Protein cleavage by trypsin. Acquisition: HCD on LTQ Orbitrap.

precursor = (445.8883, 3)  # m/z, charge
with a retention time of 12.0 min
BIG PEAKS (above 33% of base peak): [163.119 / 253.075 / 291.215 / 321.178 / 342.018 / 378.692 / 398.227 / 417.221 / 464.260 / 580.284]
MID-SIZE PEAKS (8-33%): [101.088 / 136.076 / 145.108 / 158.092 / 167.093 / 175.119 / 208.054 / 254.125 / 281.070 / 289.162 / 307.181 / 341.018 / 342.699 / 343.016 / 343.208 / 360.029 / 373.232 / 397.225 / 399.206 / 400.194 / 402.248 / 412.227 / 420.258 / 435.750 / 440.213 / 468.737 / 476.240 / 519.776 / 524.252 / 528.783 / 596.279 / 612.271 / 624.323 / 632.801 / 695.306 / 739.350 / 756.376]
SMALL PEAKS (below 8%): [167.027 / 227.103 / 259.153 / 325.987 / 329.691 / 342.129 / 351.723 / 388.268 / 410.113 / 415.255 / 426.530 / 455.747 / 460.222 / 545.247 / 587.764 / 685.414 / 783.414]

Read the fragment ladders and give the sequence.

The 3+ precursor at m/z 445.8883 corresponds to a neutral mass of 1334.643 Da.

y series (read from the C-terminus; start 19.018, water plus a proton):
y1 175.119: +156.101 = R
y? 289.162: +114.043 = perhaps N, or G + G
y? 417.221: +128.059 = Q
y? 580.284: +163.063 = Y
y? 695.306: +115.022 = D
Spacing between the final y ion and MH+: 640.34 = an open gap

The b-ion series, read from the N-terminus, with a start of 1.007 (one proton):
b1 259.153: +258.146 = N with the terminal +144.10
b2 415.255: +156.102 = R
b? 756.376: +341.121 = an open gap

From b 415.255, y 695.306 and the neutral mass: 226.10 = tentatively E + P, order unknown

Reading, N- to C-terminus: [+144.1021]-NR[226.10 Da]DYQ[114.043 Da]R (unresolved stretches are given as masses).

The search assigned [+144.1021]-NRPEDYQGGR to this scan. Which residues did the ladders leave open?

Gap 226.10 -> PE (226.095)
Gap 114.043 -> GG (114.043)
Whole peptide: calculated 1334.645 Da, measured 1334.643.

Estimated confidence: secure, 99%
Fragment assignments: 136.08 [imm(Y)], 145.11 [tag ion], 158.09 [y1-NH3], 175.12 [y1], 259.15 [b1], 289.16 [y3], 321.18 [b4^2+], 342.13 [internal-PED], 378.69 [b5^2+], 398.23 [b2-NH3], 400.19 [y4-NH3], 415.26 [b2], 417.22 [y4], 440.21 [prec-NH3^3+], 460.22 [b6^2+], 524.25 [b7^2+], 580.28 [y5], 624.32 [b4-NH3], 695.31 [y6], 739.35 [b5-NH3], 756.38 [b5]